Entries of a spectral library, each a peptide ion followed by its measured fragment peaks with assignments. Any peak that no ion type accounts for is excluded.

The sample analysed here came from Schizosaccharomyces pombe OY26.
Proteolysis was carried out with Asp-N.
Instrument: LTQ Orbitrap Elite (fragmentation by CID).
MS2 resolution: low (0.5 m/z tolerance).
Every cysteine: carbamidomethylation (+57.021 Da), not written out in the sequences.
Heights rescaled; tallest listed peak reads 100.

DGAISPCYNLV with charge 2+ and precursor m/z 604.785
mass=244.07, height=32 b3; mass=329.14, height=16 a4; mass=357.16, height=35 b4; mass=426.12, height=16 b5-H2O; mass=444.19, height=42 b5; mass=445.18, height=4 b5 M+1; mass=491.31, height=4 y4-NH3; mass=508.22, height=6 y4
mass=701.28, height=17 b7; mass=702.23, height=4 b7 M+1; mass=748.22, height=11 y6-NH3; mass=765.33, height=100 y6; mass=766.44, height=11 y6 M+1; mass=834.40, height=8 y7-H2O; mass=835.29, height=8 y7-NH3; mass=852.38, height=77 y7
mass=853.40, height=16 y7 M+1; mass=864.25, height=11 b8; mass=965.55, height=4 y8; mass=978.32, height=29 b9; mass=1091.44, height=29 b10
Confidence: 0.99